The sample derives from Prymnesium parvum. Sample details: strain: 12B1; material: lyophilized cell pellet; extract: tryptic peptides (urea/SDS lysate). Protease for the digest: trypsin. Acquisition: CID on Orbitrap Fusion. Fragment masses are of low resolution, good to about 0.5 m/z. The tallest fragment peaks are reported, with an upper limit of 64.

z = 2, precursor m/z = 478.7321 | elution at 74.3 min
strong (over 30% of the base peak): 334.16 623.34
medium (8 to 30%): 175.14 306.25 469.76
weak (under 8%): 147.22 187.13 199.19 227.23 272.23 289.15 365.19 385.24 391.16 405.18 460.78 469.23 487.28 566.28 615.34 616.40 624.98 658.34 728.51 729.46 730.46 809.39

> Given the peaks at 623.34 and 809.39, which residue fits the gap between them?
Delta = 186.05; match: tryptophan (W) (residue mass 186.08).

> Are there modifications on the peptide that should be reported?
No, none.

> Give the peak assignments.
306.25 is a2, 334.16 is b2, 365.19 is y3, 405.18 is y7²⁺, 469.76 is precursor-H2O²⁺, 566.28 is y5, 623.34 is y6, 809.39 is y7

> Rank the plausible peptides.
FWGSNFAK
Confidence: almost certain, 99%

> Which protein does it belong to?
EF-hand domain-containing protein (AB1Y20_017600, A0AB34JNV8), residues 170 to 177.

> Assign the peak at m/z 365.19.
The ion at m/z 365.19 is y3, corresponding to the last 3 residues (FAK), charge 1+.

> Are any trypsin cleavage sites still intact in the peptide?
No missed sites.